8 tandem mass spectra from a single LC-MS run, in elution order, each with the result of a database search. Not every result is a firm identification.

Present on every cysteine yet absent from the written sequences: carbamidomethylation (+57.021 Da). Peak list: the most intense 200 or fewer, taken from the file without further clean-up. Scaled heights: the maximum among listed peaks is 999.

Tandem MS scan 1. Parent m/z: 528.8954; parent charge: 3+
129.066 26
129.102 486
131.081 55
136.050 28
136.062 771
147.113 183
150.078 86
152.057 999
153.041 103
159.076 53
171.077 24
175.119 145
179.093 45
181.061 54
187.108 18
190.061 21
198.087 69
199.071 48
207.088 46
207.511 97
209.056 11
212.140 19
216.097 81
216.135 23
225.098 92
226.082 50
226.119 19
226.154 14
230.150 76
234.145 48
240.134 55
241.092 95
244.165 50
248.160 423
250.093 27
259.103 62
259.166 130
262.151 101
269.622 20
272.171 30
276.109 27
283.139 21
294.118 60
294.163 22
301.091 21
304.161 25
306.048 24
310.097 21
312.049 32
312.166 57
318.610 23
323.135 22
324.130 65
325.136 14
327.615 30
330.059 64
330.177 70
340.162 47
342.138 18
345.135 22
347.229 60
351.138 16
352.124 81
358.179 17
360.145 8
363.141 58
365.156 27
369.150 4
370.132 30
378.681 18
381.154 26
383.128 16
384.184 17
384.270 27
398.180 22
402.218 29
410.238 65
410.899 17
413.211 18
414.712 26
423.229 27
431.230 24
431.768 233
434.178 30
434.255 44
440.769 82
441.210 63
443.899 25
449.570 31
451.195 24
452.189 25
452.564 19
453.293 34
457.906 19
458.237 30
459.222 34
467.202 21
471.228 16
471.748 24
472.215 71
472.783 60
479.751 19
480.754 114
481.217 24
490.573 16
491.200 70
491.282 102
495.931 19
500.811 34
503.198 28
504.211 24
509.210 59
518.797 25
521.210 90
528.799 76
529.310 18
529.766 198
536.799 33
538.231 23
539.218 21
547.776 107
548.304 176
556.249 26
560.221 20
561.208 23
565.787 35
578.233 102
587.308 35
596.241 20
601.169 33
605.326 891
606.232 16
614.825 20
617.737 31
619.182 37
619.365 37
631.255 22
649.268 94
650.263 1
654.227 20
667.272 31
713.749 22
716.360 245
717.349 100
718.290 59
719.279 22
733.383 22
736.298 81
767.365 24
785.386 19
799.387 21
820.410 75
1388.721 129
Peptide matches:
1) ASSHS[+79.9663]SQSQGGGSVTK	35%
2) ASS[+79.9663]HSSQSQGGGSVTK	30%
3) ASSHSS[+79.9663]QSQGGGSVTK	30%
4) AS[+79.9663]SHSSQSQGGGSVTK	5%
The doubt is over which residue is modified.
Source protein: Prelamin-A/C (Lmna, P48678)
Labelled peaks, assuming the first: 129.10: y1-18 | 131.08: a2 | 147.11: y1 | 159.08: b2 | 230.15: y2-18 | 248.16: y2 | 259.10: internal-GGGS | 294.16: y7-18^2+ | 310.10: b6-18^2+ | 347.23: y3 | 365.16: b4-18 | 383.13: b7^2+ | 452.19: b5-98 | 491.28: y5 | 539.22: b6-98 | 548.30: y6 | 605.33: y7 | 619.18: b6-18 | 716.36: y8-17 | 733.38: y8 | 820.41: y9

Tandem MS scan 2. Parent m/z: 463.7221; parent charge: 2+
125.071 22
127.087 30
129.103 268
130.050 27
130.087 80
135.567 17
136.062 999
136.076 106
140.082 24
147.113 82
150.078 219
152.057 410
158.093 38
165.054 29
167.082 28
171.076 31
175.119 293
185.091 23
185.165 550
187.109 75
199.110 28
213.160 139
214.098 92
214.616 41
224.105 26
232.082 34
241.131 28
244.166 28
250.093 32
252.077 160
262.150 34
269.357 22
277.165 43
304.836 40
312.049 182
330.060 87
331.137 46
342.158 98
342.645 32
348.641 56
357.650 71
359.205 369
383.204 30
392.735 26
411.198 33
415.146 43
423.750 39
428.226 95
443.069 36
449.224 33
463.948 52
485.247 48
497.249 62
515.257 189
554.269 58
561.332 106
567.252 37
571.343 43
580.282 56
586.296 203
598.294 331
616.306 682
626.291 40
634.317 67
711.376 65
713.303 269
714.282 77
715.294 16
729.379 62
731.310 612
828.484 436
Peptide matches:
1) VLTSS[+79.9663]PSR	95%
Formula: C35H64N11O16P
Cleavages seen: 4 of 7
Source protein: Pleckstrin homology-like domain family B member 1 (Phldb1, Q6PDH0)
Labelled peaks: 158.09: y1-17 | 175.12: y1 | 185.17: a2 | 213.16: b2 | 214.62: y4-98^2+ | 262.15: y2 | 348.64: y6-18^2+ | 359.21: y3 | 428.23: y4-98 | 515.26: y5-98 | 616.31: y6-98 | 714.28: y6

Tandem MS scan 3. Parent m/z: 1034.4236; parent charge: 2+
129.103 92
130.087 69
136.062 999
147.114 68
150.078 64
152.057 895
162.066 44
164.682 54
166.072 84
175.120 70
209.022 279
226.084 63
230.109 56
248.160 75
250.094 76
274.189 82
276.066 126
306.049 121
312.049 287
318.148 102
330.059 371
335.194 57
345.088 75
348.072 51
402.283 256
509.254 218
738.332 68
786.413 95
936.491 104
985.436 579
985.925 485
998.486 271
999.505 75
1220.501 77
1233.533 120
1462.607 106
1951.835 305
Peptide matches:
1) S[+79.9663]SLRETTGSESDGGDSSSTK	20%
2) SSLRETTGSES[+79.9663]DGGDSSSTK	20%
3) SSLRETTGS[+79.9663]ESDGGDSSSTK	15%
4) SS[+79.9663]LRETTGSESDGGDSSSTK	15%
5) another sequence or form	30%
The doubt is over which residue is modified.
Labelled peaks, assuming the first: 129.10: y1-18 | 130.09: y1-17 | 147.11: y1 | 248.16: y2 | 335.19: y3 | 509.25: y5 | 738.33: y8 | 985.44: precursor-98^2+

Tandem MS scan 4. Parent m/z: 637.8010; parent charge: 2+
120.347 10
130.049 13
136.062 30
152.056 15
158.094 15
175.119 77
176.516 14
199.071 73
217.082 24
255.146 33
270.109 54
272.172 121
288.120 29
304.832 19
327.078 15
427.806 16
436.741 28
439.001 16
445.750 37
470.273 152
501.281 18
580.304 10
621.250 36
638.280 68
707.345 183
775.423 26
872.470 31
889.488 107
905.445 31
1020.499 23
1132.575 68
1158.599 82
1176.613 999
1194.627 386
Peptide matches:
1) [+42.0106]-SSAPPRS[+79.9663]PTPR	99%
Formula: C50H84N17O20P
Cleavages seen: 6 of 10
Source protein: Beta-parvin (Parvb, Q9ES46)
Labelled peaks: 130.05: b1 | 158.09: y1-17 | 175.12: y1 | 199.07: b2-18 | 217.08: b2 | 255.15: y2-17 | 270.11: b3-18 | 272.17: y2 | 288.12: b3 | 470.27: y4 | 707.35: b7-98 | 905.45: b9-98

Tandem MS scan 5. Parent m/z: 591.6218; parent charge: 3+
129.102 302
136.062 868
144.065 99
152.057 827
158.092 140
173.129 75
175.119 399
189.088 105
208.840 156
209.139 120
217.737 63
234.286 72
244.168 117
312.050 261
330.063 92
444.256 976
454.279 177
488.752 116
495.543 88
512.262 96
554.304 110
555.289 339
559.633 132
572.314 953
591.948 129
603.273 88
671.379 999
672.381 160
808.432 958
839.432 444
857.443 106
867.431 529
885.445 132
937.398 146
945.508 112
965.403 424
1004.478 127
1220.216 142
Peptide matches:
1) DTTQRS[+79.9663]PVHVQPTAR	55%
2) DT[+79.9663]TQRSPVHVQPTAR	25%
3) DTT[+79.9663]QRSPVHVQPTAR	10%
The doubt is over which residue is modified.
Source protein: AHNAK nucleoprotein 2 (Ahnak2, A0A7N9VR94)
Labelled peaks, assuming the first: 158.09: y1-17 | 175.12: y1 | 189.09: a2 | 444.26: y4 | 554.30: y5-18 | 555.29: y5-17 | 572.31: y5 | 671.38: y6 | 672.38: y6 13C | 808.43: y7 | 867.43: b8-98 | 965.40: b8 | 1004.48: b9-98

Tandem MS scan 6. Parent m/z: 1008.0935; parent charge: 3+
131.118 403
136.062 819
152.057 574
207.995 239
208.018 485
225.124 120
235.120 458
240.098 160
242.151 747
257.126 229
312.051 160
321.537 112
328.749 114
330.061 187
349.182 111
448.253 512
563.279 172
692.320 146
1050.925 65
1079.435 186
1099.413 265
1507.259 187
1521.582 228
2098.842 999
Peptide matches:
1) IQQQAGTVPHS[+79.9663]QEEDSQEEEEDVSSR	50%
2) IQQQAGTVPHSQEEDS[+79.9663]QEEEEDVSSR	35%
3) another sequence or form	15%
The doubt is over which residue is modified.
Source protein: Transmembrane protein 51 (Tmem51, Q99LG1)
Labelled peaks, assuming the first: 225.12: b2-17 | 235.12: internal-PH | 242.15: b2 | 257.13: internal-QQ | 349.18: y3 | 448.25: y4 | 563.28: y5 | 692.32: y6 | 1079.44: y9 | 1521.58: y13-17 | 2098.84: y18-98

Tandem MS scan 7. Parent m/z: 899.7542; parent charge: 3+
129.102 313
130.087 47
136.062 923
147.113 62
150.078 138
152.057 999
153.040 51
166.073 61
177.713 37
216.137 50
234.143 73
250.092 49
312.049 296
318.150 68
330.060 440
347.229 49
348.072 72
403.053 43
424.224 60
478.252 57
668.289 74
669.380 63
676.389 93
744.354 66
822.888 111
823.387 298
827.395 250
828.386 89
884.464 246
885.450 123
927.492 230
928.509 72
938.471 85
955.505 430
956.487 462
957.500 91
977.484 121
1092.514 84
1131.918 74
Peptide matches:
1) KTARPNSEAPLS[+79.9663]GSEDADDSNKLSK	45%
2) KTARPNSEAPLSGS[+79.9663]EDADDSNKLSK	40%
The doubt is over which residue is modified.
Source protein: Eukaryotic translation initiation factor 5B (Eif5b, Q05D44)
Labelled peaks, assuming the first: 129.10: y1-18 | 130.09: y1-17 | 147.11: y1 | 216.14: y2-18 | 234.14: y2 | 347.23: y3 | 478.25: b9^2+ | 676.39: y6 | 822.89: y16-98^2+ | 884.46: b8 | 938.47: b9-17 | 955.51: b9 | 977.48: y9 | 1092.51: y10

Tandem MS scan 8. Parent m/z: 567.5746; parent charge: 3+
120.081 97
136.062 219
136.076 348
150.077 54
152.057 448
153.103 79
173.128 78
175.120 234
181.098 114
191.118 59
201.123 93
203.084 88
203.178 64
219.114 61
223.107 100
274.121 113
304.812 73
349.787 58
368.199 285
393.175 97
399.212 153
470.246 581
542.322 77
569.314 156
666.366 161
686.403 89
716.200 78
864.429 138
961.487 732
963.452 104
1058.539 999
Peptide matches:
1) ISYT[+79.9663]PPES[+79.9663]PVASHR	70%
2) ISY[+79.9663]TPPES[+79.9663]PVASHR	15%
3) IS[+79.9663]YTPPES[+79.9663]PVASHR	10%
The doubt is over which residue is modified.
Source protein: Transcription factor ETV6 (Etv6, P97360)
Labelled peaks, assuming the first: 136.08: Imm-Y | 173.13: a2 | 175.12: y1 | 201.12: b2 | 368.20: y7-98^2+ | 399.21: y3 | 470.25: y4 | 569.31: y5 | 666.37: y6 | 864.43: y8-98 | 961.49: y9-98 | 1058.54: y10-98

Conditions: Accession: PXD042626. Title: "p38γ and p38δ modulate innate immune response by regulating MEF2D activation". The sample derives from Mus musculus. Proteolysis: trypsin. The mass spectrometer was Q Exactive HF.